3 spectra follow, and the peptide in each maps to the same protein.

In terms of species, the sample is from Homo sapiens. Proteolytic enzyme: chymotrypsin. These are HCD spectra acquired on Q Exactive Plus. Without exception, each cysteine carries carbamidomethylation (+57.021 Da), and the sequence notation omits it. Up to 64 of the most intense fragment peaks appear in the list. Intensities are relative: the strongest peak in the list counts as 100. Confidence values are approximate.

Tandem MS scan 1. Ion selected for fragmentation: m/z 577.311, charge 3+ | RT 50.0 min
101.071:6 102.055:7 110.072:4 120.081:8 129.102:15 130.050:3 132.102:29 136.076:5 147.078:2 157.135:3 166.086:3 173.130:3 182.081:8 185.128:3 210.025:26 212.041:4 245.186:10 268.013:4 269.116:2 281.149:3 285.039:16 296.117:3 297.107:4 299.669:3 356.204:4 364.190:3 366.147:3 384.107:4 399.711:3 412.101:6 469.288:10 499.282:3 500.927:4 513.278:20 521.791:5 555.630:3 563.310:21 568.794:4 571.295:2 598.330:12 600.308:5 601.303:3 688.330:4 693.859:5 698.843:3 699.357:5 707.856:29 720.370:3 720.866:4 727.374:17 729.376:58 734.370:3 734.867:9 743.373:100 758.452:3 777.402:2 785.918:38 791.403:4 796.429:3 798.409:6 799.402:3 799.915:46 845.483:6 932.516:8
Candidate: RAQLEEASSARSQALL (0.99)
Marked peaks: 101.07 = imm Q; 102.06 = imm E; 132.10 = y(1); 157.14 = int AL-CO; 185.13 = int AL; 245.19 = y(2); 299.67 = b(5)^2; 356.20 = b(3); 364.19 = b(6)^2; 399.71 = b(7)^2; 469.29 = b(4); 598.33 = b(5); 600.31 = b(11)^2; 698.84 = b(13)-H2O^2; 707.86 = b(13)^2; 727.37 = b(6); 734.37 = b(14)-H2O^2; 734.87 = b(14)-NH3^2; 743.37 = b(14)^2; 758.45 = y(7); 791.40 = b(15)-NH3^2; 798.41 = b(7); 799.92 = b(15)^2; 845.48 = y(8); 932.52 = y(9)

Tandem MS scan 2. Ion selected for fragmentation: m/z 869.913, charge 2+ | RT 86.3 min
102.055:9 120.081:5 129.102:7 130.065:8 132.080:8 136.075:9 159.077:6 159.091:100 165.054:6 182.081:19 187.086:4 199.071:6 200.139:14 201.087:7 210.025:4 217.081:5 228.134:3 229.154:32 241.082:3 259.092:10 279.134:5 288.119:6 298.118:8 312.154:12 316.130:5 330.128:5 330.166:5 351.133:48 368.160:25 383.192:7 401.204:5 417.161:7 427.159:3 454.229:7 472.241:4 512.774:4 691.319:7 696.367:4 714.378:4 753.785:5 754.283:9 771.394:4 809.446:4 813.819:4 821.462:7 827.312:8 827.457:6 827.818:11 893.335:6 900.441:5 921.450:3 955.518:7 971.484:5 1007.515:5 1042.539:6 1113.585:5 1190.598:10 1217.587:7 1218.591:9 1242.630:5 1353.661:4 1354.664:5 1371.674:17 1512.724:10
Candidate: ESLAAKNLQSAEEWY (0.99)
Marked peaks: 102.06 = a(1); 136.08 = imm Y; 159.08 = int SA; 159.09 = imm W; 182.08 = y(1); 199.07 = b(2)-H2O; 200.14 = int AK; 201.09 = int AE; 217.08 = b(2); 228.13 = int NL; 241.08 = int EE-H2O; 259.09 = int EE; 288.12 = int SAE; 298.12 = int EW-H2O; 312.15 = b(3)-H2O; 316.13 = int EW; 330.13 = int AEE; 330.17 = b(3); 368.16 = y(2); 383.19 = b(4)-H2O; 401.20 = b(4); 417.16 = int SAEE; 454.23 = b(5)-H2O; 472.24 = b(5); 512.77 = b(10)-H2O^2; 696.37 = b(7)-H2O; 714.38 = b(7); 809.45 = b(8)-H2O; 827.46 = b(8); 955.52 = b(9); 1113.59 = b(11); 1242.63 = b(12); 1353.66 = b(13)-H2O; 1354.66 = b(13)-H2O+i; 1371.67 = b(13)

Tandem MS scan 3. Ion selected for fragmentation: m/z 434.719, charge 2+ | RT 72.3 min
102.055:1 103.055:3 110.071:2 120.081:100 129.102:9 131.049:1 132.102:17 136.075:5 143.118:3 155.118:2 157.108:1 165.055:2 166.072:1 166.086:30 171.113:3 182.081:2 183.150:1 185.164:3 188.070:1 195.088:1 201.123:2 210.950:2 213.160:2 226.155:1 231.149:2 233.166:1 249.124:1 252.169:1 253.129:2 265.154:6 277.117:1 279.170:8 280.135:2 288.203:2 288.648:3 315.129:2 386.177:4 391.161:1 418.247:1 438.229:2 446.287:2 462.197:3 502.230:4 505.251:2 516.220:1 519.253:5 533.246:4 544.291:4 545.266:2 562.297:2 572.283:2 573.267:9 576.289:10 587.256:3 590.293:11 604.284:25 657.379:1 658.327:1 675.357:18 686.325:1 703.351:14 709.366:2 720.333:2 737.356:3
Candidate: NDRFAVF (0.95)
Marked peaks: 120.08 = imm F; 143.12 = int AV-CO; 166.09 = y(1); 171.11 = int AV; 265.15 = y(2); 386.18 = b(3); 505.25 = a(4); 516.22 = b(4)-NH3; 533.25 = b(4); 576.29 = a(5); 587.26 = b(5)-NH3; 604.28 = b(5); 675.36 = a(6); 686.33 = b(6)-NH3; 703.35 = b(6); 737.36 = y(6)-NH3

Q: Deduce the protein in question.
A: Alpha-internexin (INA, Q16352).

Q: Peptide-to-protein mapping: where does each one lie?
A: NDRFAVF (102-108), RAQLEEASSARSQALL (151-166), ESLAAKNLQSAEEWY (273-287).

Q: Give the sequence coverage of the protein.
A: Of 499 residues, they cover 38 (8%).